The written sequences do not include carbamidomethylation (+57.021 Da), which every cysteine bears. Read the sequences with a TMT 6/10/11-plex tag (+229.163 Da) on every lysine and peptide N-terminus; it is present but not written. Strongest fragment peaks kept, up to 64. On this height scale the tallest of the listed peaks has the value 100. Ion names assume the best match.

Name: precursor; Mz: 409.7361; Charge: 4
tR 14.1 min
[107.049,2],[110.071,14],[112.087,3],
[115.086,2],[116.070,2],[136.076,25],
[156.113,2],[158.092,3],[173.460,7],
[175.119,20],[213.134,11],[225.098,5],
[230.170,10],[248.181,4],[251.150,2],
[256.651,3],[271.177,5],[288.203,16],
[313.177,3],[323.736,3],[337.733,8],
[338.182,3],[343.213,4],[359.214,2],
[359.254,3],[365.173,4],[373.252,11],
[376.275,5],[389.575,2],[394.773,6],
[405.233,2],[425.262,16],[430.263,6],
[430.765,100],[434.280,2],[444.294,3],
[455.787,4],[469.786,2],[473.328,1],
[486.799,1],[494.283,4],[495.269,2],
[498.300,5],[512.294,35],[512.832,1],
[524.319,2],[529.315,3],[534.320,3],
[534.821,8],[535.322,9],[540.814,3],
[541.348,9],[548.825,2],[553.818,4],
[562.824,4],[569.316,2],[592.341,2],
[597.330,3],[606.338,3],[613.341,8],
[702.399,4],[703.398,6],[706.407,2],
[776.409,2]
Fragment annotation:
y1 175.12
y2 288.20
y3 425.26
y3^2 213.13
y4 512.29
y4^2 256.65
y5 613.34
y6 776.41
b2^2 337.73
b3^2 373.25
b4^2 430.77
b6^2 562.82
b7^2 606.34
y1-17 158.09
y2-17 271.18
y4-18 494.28
y4-17 495.27
b6-18^2 553.82
b7-18^2 597.33
p-18^4 405.23
SH internal 225.10
HL internal 251.15
SHL internal 338.18
imm H 110.07
imm R-17 112.09
imm Y 136.08
intact tag 230.17
Call: SKADYTSHLR
P(correct): 0.99
PTMs: only the fixed ones; Matched intensity: 71%; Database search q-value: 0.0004; Protein match: Stalled ribosome sensor GCN1 (GCN1, Q92616); Location: 2182-2191; Species: Homo sapiens; Residues whose order the peaks leave open: S1-K2

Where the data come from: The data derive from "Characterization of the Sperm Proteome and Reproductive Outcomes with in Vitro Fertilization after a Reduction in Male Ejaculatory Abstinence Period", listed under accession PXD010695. Derived from Homo sapiens. Conditions of this sample: material: sperm from semen; clinical group: normal. Protein cleavage by trypsin. Instrument = Orbitrap Fusion; fragmentation = HCD.